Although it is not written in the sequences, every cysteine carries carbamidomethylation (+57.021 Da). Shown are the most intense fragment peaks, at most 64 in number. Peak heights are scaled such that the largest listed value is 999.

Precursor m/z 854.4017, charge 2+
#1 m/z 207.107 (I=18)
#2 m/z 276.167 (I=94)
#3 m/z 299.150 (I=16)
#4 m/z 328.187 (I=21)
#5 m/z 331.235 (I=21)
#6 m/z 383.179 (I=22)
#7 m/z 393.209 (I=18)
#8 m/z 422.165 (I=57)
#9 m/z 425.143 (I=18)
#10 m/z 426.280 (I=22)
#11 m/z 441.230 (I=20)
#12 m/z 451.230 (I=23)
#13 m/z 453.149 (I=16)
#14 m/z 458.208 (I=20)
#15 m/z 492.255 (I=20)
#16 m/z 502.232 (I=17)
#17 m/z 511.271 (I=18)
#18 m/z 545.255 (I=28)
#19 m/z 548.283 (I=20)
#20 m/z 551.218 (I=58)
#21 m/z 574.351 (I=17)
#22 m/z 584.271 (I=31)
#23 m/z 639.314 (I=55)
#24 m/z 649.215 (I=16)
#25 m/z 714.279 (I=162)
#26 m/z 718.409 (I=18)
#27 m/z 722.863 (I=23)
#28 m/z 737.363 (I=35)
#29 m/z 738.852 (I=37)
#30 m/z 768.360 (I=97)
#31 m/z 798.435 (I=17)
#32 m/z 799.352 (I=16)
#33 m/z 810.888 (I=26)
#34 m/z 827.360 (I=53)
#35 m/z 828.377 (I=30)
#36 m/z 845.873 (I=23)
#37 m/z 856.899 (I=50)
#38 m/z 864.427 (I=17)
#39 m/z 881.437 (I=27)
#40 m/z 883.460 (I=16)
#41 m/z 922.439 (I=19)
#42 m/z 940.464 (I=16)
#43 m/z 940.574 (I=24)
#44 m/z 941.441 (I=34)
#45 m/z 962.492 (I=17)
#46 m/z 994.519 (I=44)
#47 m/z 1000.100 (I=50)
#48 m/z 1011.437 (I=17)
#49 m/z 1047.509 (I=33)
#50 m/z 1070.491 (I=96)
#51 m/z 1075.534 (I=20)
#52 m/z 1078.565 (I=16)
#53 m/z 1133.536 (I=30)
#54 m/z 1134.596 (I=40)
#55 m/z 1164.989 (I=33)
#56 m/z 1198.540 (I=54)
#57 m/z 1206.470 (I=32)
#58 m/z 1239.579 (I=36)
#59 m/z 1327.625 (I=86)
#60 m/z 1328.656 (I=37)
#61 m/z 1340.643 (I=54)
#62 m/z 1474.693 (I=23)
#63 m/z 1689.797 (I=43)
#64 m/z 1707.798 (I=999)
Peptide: SFFKEEIIYECDK - 0.99
Monoisotopic mass: 1706.7862 Da; Share of listed intensity explained: 56%; Bonds covered: 9 of 12; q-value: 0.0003; Organism: Homo sapiens; Observed mass: 1706.789 Da
Peak assignments: y3 (422.165); b7^2 (441.230); internal-YEC (453.149); b4-18 (492.255); y4 (551.218); b5 (639.314); y5 (714.279); y11^2 (737.363); b6 (768.360); y12^2 (810.888); y6 (827.360); parent-17^2 (845.873); b7-17 (864.427); b7 (881.437); y7-18 (922.439); b8 (994.519); y9 (1198.540); parent (1707.798)

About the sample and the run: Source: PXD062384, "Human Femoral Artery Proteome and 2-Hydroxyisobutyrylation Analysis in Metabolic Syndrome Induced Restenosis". Organism of origin: Homo sapiens. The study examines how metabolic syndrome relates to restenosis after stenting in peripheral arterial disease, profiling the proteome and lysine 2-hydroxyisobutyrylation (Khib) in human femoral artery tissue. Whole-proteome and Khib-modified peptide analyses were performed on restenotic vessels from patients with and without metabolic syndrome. Protease: trypsin. Measured on timsTOF Pro. Charge deconvolution was applied to those fragments whose charge was readable.